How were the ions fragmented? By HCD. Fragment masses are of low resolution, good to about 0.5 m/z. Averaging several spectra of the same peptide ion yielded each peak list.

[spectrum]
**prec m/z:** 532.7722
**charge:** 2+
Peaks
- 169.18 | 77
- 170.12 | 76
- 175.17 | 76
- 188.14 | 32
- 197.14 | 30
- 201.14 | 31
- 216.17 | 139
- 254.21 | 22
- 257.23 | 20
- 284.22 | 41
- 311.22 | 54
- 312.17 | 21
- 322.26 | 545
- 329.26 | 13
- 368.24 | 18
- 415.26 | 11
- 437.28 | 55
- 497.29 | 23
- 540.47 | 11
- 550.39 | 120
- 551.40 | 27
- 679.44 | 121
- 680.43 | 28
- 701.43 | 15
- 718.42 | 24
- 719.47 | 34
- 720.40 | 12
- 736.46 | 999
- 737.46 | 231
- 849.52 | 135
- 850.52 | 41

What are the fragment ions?
y1 +R	175.17
y2 +F	322.26
y3 +D	437.28
y4 +L	550.39
y5 +E	679.44
y6 +G	736.46
y7 +I	849.52
b3 +GGT	216.17
b4 +I	329.26
y6-H2O	718.42
y6-NH3	719.47
b4-H2O	311.22
b5-H2O	368.24
b6-H2O	497.29
a3	188.14
y4 13C	551.40
y5 13C	680.43
y6-NH3 13C	720.40
y6 13C	737.46
y7 13C	850.52

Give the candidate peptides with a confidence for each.
GGTIGELDFR, 99%

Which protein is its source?
Zeta-carotene desaturase, chloroplastic/chromoplastic (ZDS1, Q9ZTP4), residues 154 to 163.

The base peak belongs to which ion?
m/z: 736.46 | Ion: y6 | Description: the last 6 residues (GELDFR), charge 1+